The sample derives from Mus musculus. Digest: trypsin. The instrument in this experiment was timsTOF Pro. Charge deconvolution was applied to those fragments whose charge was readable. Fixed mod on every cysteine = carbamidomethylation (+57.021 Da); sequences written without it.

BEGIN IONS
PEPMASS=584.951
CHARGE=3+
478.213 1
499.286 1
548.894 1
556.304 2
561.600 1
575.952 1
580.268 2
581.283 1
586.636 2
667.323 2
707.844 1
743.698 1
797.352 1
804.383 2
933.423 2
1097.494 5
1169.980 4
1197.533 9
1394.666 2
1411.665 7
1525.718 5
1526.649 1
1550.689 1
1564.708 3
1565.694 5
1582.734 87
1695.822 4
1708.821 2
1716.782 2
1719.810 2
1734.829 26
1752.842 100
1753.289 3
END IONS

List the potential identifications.
GLGNK[hydroxyisobutyryl]TYEHFNAMGK
Certainty: highly likely, 90%

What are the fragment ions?
y6 (667.323); y7 (804.383); y8 (933.423); y10 (1197.533); y11 (1411.665); y12 (1525.718); y13 (1582.734); y14 (1695.822); b5 (556.304); y13-H2O (1564.708); y13-NH3 (1565.694); prec (1752.842); int. LGNK[hydroxyisobutyryl] (499.286)

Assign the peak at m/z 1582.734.
m/z 1582.734 represents y13, namely the last 13 residues (GNKTYEHFNAMGK), charge 1+.